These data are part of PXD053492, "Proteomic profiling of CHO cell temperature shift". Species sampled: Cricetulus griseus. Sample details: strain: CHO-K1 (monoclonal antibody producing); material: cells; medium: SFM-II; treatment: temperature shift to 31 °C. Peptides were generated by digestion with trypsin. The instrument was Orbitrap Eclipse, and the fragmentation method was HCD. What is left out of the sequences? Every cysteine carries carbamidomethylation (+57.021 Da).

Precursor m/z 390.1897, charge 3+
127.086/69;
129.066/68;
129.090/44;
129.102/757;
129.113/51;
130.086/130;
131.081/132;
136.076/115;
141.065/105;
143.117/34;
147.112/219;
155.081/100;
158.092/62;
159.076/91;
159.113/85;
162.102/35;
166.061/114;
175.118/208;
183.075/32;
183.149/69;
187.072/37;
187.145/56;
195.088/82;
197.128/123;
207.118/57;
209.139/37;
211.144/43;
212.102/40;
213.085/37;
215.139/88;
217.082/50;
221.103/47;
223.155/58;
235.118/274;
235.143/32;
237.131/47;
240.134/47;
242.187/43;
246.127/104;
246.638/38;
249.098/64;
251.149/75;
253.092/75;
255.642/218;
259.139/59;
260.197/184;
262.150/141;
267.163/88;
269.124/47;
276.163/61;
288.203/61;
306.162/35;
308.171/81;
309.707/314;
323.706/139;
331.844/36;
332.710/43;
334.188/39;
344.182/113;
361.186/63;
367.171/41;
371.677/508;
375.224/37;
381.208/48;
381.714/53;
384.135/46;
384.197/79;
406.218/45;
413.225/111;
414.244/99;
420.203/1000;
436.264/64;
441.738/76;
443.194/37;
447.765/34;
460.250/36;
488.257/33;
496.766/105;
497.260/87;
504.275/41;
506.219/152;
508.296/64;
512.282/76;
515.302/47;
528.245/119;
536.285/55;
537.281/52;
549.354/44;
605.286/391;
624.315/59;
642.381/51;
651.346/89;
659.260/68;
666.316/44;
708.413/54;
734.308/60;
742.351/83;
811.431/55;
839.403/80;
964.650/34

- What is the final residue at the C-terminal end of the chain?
  R, that is, arginine.

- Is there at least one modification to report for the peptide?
  None to report.

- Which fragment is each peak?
  420.203 (y7^2); 371.677 (y6^2); 605.286 (y5); 175.118 (y1); 506.219 (y4); 262.150 (y2); 197.128 (b2-18); 528.245 (y9^2); 215.139 (b2); 742.351 (y6); 839.403 (y7); 158.092 (y1-17); 187.145 (a2); 129.113 (Imm-R); 334.188 (int PHV)

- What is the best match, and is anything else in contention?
    LTDPHVDESR: 99%

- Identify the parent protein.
  E3 ubiquitin-protein ligase RNF213 (Rnf213, A0A9J7H2D3), residues 2049 to 2058.

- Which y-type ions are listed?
  y1, y2, y4, y5, y6, y7 and y9.

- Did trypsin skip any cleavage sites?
  No, none.